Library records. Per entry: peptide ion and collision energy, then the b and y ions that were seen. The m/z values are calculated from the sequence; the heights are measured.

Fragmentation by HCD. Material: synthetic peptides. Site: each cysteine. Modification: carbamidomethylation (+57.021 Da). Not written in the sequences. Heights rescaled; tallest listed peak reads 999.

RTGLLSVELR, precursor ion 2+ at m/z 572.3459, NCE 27
(175.119 : 200) = y1
(258.156 : 10) = b2
(271.176 : 60) = b5^2+
(288.203 : 999) = y2
(428.262 : 10) = b4
(428.748 : 20) = b8^2+
(541.346 : 40) = b5
(603.346 : 20) = y5
(628.378 : 20) = b6
(727.446 : 50) = b7
(829.514 : 20) = y7
(856.489 : 639) = b8
(886.536 : 20) = y8
(969.573 : 90) = b9
(987.583 : 80) = y9

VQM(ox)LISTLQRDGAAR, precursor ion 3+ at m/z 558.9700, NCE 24
(228.134 : 250) = b2
(374.215 : 20) = y4
(375.170 : 80) = b3
(387.204 : 10) = y7^2+
(443.746 : 20) = y8^2+
(488.254 : 40) = b4
(494.270 : 40) = y9^2+
(537.786 : 300) = y10^2+
(594.328 : 260) = y11^2+
(601.338 : 30) = b5
(650.870 : 320) = y12^2+
(715.377 : 10) = b13^2+
(724.388 : 999) = y13^2+
(788.417 : 40) = y14^2+

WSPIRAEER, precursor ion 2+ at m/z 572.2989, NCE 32
(175.119 : 999) = y1
(274.119 : 140) = b2
(304.162 : 390) = y2
(330.675 : 20) = y5^2+
(433.204 : 40) = y3
(435.743 : 430) = y7^2+
(479.259 : 200) = y8^2+
(484.255 : 20) = b4
(504.241 : 170) = y4
(640.357 : 60) = b5
(660.342 : 20) = y5
(711.394 : 20) = b6
(773.426 : 120) = y6
(840.436 : 300) = b7
(870.479 : 70) = y7
(957.511 : 30) = y8
(969.479 : 490) = b8